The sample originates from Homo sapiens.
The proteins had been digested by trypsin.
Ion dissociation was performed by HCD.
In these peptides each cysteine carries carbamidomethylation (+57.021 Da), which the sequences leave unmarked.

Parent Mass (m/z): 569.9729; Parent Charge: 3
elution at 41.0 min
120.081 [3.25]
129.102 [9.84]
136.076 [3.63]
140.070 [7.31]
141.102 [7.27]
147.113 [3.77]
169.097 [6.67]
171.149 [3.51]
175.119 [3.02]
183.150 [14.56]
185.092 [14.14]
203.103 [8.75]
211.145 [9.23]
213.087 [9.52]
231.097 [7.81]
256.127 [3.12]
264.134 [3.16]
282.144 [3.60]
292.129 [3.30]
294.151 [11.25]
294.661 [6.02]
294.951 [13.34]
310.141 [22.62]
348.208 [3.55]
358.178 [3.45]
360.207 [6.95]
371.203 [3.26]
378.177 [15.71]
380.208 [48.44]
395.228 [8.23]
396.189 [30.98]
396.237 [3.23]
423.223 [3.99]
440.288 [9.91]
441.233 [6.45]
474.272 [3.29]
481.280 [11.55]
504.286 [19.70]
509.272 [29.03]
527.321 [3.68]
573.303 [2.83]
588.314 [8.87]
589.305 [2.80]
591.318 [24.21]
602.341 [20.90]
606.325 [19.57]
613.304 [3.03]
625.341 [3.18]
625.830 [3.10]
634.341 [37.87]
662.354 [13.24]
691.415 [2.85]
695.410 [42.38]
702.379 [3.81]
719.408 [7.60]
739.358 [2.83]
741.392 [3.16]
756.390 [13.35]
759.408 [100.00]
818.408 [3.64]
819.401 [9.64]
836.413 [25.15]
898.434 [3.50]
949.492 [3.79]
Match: ETPLPPSNLPASPLM[Oxidation]K
P(correct): 99%
Mods: oxidation on M15 | Formula: C76H126N18O24S | Calculated mass: 1706.8913 Da | Mass error: +3.3 ppm | Share of listed intensity explained: 81% | Protein: E3 ubiquitin-protein ligase TRIM13 (TRIM13, O60858) | Location: 264-279 | Organism: Homo sapiens | Observed mass: 1706.897 Da | Stretches of unproven order: E1-T2, P3-L4, P5-N8, P13-L14
Matched peaks:
759.408  y7
380.208  y7^2
695.410  y7-CH4SO
634.341  y12^2
396.189  int. PPSN
509.272  int. PPSNL
836.413  b8
591.318  y5
310.141  b3-H2O
602.341  y12-CH4SO^2
504.286  y4
606.325  int. PLPPSN
183.150  int. PL-CO
185.092  int. PS
662.354  y6
294.151  y2
440.288  y4-CH4SO
129.102  y1-H2O
213.087  b2-H2O
211.145  int. PL
203.103  a2
395.228  int. LPPS
231.097  b2
141.102  int. PA-CO
169.097  int. PA
441.233  b4
423.223  b4-H2O
949.492  b9
147.113  y1
527.321  y5-CH4SO
818.408  b8-H2O
282.144  int. PPS
348.208  y7-CH4SO^2
358.178  int. PLM[Oxidation]
371.203  y7-H2O^2
625.341  y12-H2O^2
264.134  int. PPS-H2O
741.392  y7-H2O
256.127  int. PAS
625.830  y12-NH3^2
613.304  int. PASPLM[Oxidation]
573.303  y5-H2O